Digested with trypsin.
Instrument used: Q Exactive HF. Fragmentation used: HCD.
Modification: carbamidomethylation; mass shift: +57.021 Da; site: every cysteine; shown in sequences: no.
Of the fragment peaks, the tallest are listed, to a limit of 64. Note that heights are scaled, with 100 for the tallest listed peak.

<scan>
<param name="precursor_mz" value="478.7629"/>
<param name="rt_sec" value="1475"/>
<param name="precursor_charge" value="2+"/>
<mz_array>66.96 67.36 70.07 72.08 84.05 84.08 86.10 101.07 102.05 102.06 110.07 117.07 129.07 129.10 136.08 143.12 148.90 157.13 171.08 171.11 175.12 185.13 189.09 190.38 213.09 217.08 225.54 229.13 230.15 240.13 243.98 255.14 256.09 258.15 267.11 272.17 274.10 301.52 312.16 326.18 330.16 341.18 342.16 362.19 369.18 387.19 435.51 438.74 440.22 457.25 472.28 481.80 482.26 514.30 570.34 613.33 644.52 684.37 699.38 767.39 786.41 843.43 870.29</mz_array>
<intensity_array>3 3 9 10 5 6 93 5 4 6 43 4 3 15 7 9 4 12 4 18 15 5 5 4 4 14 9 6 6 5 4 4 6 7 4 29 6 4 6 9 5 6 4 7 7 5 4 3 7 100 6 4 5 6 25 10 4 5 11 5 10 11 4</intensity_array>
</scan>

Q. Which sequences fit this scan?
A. LGSELPQGR - very strong, 99%

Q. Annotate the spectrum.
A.
457.25: y4
86.10: imm. L/I
570.34: y5
171.11: b2
175.12: y1
217.08: int(SE)
843.43: y8
699.38: y6
786.41: y7
70.07: imm. P
143.12: a2
369.18: b4-H2O
258.15: b3
440.22: y4-NH3
229.13: y4 2+
102.06: imm. E
341.18: y6-H2O 2+
312.16: int(SEL-H2O)
274.10: int(GSE)
230.15: a3
256.09: int(GSE-H2O)
189.09: int(SE-CO)
330.16: int(SEL)
482.26: b5-H2O
240.13: b3-H2O
84.05: imm. E-H2O
387.19: b4
101.07: imm. Q

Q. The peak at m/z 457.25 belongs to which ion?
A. m/z 457.25: y4, the last 4 residues (PQGR), charge 1+.

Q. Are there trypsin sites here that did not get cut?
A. No missed cleavages.